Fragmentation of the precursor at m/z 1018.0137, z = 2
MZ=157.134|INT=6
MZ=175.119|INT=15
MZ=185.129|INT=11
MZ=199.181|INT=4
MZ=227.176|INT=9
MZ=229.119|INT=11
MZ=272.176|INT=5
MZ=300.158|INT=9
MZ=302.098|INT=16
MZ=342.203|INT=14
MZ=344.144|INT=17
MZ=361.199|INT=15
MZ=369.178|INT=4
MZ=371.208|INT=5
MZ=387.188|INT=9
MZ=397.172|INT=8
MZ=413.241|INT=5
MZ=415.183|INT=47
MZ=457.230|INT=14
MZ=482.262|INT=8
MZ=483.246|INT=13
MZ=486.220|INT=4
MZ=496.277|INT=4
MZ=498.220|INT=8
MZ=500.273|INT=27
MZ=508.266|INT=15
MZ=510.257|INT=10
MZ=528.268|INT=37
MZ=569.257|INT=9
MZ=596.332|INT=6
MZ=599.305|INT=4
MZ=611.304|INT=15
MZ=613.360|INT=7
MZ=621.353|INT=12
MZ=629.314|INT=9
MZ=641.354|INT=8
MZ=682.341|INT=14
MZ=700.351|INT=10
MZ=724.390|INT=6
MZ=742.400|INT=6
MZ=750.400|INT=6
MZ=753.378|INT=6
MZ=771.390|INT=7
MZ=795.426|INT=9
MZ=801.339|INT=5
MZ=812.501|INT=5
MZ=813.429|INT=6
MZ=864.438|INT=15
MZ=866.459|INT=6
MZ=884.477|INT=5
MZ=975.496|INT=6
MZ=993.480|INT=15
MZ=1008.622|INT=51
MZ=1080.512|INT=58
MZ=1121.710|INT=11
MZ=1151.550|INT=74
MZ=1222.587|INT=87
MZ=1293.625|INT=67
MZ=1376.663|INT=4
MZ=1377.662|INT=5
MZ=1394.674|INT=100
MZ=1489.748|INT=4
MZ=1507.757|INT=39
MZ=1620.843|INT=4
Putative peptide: LADDLLTAAASENELFWR, 99%
PTMs: none; Molecular formula: C91H139N23O30; Theoretical neutral mass: 2034.0058 Da; Mass error: +3.5 ppm; Bond coverage: 16 of 17; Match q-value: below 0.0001; Order not shown by the fragments: L1-A2
Peaks accounted for: 175.119 (y1), 361.199 (y2), 508.266 (y3), 621.353 (y4), 750.400 (y5), 864.438 (y6), 993.480 (y7), 1080.512 (y8), 1151.550 (y9), 1222.587 (y10), 1293.625 (y11), 1394.674 (y12), 1507.757 (y13), 1620.843 (y14), 185.129 (b2), 300.158 (b3), 415.183 (b4), 528.268 (b5), 641.354 (b6), 742.400 (b7), 813.429 (b8), 884.477 (b9), 1376.663 (y12-H2O), 1489.748 (y13-H2O), 397.172 (b4-H2O), 510.257 (b5-H2O), 724.390 (b7-H2O), 795.426 (b8-H2O), 866.459 (b9-H2O), 157.134 (a2), 387.188 (a4), 500.273 (a5), 613.360 (a6), 199.181 (internal-LL-CO), 227.176 (internal-LL), 229.119 (internal-DL), 302.098 (internal-ADD), 342.203 (internal-DLL), 344.144 (internal-DDL), 457.230 (internal-DDLL), 486.220 (internal-ENEL), 1377.662 (y12-H2O isotope)

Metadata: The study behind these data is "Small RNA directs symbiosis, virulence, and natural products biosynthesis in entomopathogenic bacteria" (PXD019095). The sample analysed here came from Photorhabdus laumondii. Cell pellets lysed in deoxycholate buffer, reduced with TCEP, alkylated with chloroacetamide, trypsin digested, desalted on C18 spin columns; nanoLC C18 30 min gradient on Q Exactive Plus, label-free quantification. The digesting enzyme was trypsin.